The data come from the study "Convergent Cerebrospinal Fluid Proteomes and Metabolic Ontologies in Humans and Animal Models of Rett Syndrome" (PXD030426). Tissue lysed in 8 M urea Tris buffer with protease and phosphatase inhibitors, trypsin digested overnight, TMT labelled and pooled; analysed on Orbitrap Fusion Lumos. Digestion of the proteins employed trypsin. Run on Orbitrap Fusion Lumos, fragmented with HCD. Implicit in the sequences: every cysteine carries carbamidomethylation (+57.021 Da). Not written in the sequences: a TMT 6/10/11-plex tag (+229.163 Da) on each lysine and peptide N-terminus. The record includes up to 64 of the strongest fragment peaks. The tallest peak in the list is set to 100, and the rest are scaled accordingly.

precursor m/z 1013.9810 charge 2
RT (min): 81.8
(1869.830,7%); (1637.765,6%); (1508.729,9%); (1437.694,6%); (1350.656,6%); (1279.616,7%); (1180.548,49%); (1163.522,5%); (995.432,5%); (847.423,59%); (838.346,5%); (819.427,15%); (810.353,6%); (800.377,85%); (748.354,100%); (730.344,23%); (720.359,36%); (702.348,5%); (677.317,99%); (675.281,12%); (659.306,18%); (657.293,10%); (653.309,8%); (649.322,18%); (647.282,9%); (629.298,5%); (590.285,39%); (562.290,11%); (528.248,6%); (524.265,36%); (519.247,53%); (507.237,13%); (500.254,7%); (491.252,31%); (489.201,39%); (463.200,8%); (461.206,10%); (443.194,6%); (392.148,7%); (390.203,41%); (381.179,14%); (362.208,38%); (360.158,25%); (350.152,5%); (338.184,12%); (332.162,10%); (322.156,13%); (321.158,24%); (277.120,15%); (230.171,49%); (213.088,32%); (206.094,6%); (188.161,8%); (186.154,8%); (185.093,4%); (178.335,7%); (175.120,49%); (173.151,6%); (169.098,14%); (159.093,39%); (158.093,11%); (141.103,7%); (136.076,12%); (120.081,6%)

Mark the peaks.
748.354 (b5), 677.317 (b4), 800.377 (y5), 847.423 (b6), 519.247 (b2), 175.120 (y1), 1180.548 (y9), 230.171 (cleaved tag), 390.203 (b1), 159.093 (imm W), 590.285 (b3), 489.201 (int(PDFE)), 362.208 (a1), 524.265 (y3), 720.359 (a5), 213.088 (int(PD)), 491.252 (a2), 360.158 (int(PDF)), 321.158 (y2-NH3), 730.344 (b5-H2O), 659.306 (b4-H2O), 649.322 (a4), 819.427 (a6), 277.120 (int(FE)), 169.098 (int(PA)), 381.179 (int(PAPD)), 507.237 (y3-NH3), 322.156 (int(WY-CO)), 338.184 (y2), 136.076 (imm Y), 675.281 (int(PDFEW)), 562.290 (a3), 158.093 (y1-NH3), 657.293 (int(PAPDFE)), 1508.729 (y13), 653.309 (y4), 463.200 (int(FEW)), 141.103 (int(PA-CO)), 1279.616 (y10), 392.148 (int(DFE)), 1350.656 (y11), 1437.694 (y12), 528.248 (int(PAPDF)), 120.081 (imm F), 1637.765 (y14), 350.152 (int(WY)), 1163.522 (y9-NH3), 838.346 (int(PDFEWY)), 995.432 (y7-NH3), 185.093 (int(PD-CO))

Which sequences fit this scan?
CEASAVPAPDFEWYR - almost certain

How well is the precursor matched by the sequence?
The m/z should be 1013.9802 in theory, so the error is +0.8 ppm.

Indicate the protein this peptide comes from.
Limbic system-associated membrane protein (LSAMP, Q13449, Homo sapiens), residues 239 to 253; the same sequence is also encoded elsewhere (other genes: 1).